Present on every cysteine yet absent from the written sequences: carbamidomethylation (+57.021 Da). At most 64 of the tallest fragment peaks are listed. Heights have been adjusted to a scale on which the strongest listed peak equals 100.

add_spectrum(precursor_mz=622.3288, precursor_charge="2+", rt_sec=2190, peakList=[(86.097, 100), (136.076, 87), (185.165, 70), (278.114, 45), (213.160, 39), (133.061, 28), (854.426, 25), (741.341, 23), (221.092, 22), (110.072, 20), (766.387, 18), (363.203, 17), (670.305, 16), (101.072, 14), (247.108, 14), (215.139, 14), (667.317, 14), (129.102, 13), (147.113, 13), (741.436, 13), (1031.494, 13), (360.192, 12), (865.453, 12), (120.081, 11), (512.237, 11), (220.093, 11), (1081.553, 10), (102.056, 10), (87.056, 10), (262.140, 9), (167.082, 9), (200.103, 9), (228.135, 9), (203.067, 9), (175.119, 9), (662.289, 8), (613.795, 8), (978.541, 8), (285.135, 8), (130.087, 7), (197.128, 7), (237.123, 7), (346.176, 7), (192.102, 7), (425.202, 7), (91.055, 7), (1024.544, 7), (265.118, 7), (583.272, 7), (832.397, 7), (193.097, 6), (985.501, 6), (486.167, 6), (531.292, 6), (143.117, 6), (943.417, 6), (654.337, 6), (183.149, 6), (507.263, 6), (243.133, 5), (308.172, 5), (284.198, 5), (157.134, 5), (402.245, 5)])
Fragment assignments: [(86.097, "imm L/I"), (87.056, "imm N"), (136.076, "imm Y"), (175.119, "y1"), (237.123, "a2"), (247.108, "b2-18"), (265.118, "b2"), (360.192, "b3-18"), (531.292, "y10-18^2"), (667.317, "y6"), (766.387, "y7"), (865.453, "y8"), (978.541, "y9")]
Candidate: YTLVVYNSAGR as its M+1 isotope - likely, 80%
Precursor neutral mass: 1242.643 Da (M+1 peak)

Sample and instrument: Cleavage enzyme: trypsin. The spectra were recorded with HCD fragmentation.